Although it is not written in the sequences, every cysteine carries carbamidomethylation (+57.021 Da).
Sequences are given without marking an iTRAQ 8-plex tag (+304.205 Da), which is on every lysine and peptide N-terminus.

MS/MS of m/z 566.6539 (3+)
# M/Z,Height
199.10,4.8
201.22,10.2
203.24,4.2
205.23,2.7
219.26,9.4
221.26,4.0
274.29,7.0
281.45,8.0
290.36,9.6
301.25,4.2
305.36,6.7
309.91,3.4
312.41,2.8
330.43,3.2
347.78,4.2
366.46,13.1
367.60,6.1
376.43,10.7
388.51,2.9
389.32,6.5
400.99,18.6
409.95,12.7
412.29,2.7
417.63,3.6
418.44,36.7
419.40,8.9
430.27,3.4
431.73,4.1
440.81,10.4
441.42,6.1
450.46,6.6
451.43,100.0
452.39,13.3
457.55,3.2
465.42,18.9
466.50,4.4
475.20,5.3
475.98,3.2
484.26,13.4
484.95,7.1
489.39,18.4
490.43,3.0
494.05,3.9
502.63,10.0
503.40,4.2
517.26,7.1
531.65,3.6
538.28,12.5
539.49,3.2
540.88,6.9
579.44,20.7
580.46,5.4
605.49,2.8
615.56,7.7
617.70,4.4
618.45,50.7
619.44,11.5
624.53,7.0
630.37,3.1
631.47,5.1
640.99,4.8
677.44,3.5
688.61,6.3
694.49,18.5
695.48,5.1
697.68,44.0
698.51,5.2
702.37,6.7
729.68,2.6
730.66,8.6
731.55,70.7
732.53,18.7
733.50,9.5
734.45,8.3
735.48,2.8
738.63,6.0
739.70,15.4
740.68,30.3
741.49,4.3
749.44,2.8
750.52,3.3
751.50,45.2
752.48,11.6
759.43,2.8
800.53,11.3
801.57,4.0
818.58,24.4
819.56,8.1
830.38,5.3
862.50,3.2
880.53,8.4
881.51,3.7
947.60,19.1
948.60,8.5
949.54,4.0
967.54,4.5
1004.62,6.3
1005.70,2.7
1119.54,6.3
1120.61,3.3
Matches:
1. IAELSEGDQK: 99%
Modified residues: only the fixed ones | Precursor error: -3.4 ppm | Cleavages seen: 9 of 9 | Protein: GTP-binding protein 4 (rCG_30555, A6KN11) | Residues: 296-305 | Measured neutral mass: 1696.940 Da | Order not shown by the fragments: none
Fragment annotation: 451.43 -> y1, 731.55 -> b4, 618.45 -> b3, 751.50 -> y4, 418.44 -> b1, 818.58 -> b5, 579.44 -> y2, 947.60 -> b6, 465.42 -> b6-H2O++, 732.53 -> b4 isotope, 400.99 -> b5-H2O++, 694.49 -> y3, 489.39 -> b2, 484.26 -> y6++, 452.39 -> y1 isotope, 366.46 -> b4++, 409.95 -> b5++, 752.48 -> y4 isotope, 619.44 -> b3 isotope, 800.53 -> b5-H2O, 376.43 -> y4++, 440.81 -> y5++, 290.36 -> y2++, 419.40 -> b1 isotope, 948.60 -> b6 isotope, 880.53 -> y5, 819.56 -> b5 isotope, 540.88 -> y7++, 1004.62 -> b7, 580.46 -> y2 isotope, 695.48 -> y3 isotope, 640.99 -> y9++, 967.54 -> y6, 801.57 -> b5-H2O isotope, 881.51 -> y5 isotope, 677.44 -> y3-NH3, 490.43 -> b2 isotope, 605.49 -> y8++, 1005.70 -> b7 isotope

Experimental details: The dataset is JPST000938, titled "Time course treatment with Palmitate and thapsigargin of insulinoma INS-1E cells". Sample: Rattus rattus. Digestion enzyme: trypsin. How were the spectra acquired? On LTQ Orbitrap Velos, using CID. Fragment masses are of low resolution, good to about 0.5 m/z.